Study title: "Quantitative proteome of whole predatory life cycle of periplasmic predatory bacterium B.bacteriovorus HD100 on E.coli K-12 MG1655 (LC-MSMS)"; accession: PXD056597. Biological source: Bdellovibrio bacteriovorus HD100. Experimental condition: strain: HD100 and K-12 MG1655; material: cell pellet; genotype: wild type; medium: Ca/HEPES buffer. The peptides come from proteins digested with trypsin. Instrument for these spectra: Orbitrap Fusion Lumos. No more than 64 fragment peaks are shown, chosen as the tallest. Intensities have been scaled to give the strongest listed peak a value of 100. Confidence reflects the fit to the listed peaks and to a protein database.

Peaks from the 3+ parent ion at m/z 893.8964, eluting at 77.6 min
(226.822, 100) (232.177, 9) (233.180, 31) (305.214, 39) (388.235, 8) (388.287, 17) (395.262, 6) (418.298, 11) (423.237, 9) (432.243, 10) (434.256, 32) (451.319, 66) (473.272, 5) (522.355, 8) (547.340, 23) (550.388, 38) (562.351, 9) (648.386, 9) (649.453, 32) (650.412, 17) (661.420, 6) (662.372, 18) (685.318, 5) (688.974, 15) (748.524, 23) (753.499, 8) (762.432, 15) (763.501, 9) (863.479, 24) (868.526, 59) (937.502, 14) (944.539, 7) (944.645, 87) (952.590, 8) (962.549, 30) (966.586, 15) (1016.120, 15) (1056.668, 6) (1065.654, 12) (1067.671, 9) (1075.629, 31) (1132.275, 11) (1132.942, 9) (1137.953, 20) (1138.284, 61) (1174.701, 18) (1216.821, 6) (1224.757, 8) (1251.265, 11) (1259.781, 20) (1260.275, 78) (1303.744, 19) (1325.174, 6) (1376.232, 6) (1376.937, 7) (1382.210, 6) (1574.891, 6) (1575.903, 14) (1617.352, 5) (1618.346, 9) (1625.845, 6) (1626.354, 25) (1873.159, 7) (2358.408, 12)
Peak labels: y1 (451.319); y2 (550.388); y3 (649.453); y4 (748.524); y6 (944.645); y7 (1376.937); y7^2 (688.974); y8^2 (753.499); b1 (434.256); b2 (547.340); b3 (648.386); b4 (762.432); b5 (863.479); b6 (962.549); b7 (1075.629); b8 (1174.701); b9 (1303.744); b10^2 (868.526); b12^2 (966.586); b13^2 (1016.120); b14^2 (1065.654); b6-H2O (944.539); int. PVVV (395.262); int. EK(tmtpro) (562.351); int. VEK(tmtpro) (661.420); tag ion (305.214)
Putative IDs:
- (tmtpro)-EITNTVIVEK(tmtpro)PVVVVK(tmtpro) (confident)
Mods: a TMTpro tag on the N-terminus, a TMTpro tag on K10 and a TMTpro tag on K16
Mass error: -3.5 ppm
Matched intensity: 51%
Bonds covered: 14 of 15
Organism: Bdellovibrio bacteriovorus
Precursor neutral mass: 2678.667 Da